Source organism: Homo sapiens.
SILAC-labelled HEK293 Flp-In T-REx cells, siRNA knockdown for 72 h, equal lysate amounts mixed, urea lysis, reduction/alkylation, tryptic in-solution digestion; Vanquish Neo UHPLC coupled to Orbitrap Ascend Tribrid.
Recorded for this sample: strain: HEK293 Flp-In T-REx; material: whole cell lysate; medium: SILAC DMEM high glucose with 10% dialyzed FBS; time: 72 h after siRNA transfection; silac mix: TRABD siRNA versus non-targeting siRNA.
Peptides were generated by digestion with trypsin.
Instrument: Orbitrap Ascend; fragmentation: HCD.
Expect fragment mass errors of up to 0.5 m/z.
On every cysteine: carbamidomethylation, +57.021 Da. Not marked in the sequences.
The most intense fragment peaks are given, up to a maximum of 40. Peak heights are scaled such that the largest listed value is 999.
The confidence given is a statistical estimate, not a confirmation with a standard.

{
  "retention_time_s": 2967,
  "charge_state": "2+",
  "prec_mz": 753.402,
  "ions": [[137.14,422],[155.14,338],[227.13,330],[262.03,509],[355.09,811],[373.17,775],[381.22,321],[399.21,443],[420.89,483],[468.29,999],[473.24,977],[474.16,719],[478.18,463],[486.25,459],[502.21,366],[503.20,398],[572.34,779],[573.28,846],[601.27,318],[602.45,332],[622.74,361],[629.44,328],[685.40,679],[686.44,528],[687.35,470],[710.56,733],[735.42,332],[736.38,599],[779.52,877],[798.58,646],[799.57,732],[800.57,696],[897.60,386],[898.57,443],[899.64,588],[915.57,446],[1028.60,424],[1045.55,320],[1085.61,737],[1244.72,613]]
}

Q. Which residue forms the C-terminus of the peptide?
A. Lysine (K)

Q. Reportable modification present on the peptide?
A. Yes. What should be reported: a heavy SILAC label on K6 and a heavy SILAC label on K12.

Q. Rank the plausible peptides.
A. TCTDIK(+8.01)PEWLVK(+8.01)
Match confidence: confident, 99%

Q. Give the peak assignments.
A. 137.14 -> y1-H2O, 155.14 -> y1, 262.03 -> b2, 478.18 -> b4, 572.34 -> y9++, 573.28 -> b5-H2O, 779.52 -> y6, 915.57 -> y7, 1028.60 -> y8, 1244.72 -> y10

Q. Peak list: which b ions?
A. b2 and b4.

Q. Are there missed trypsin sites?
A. No.

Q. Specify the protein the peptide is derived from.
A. ATP-dependent RNA helicase DHX15 (DHX15, O43143), residues 749 to 760.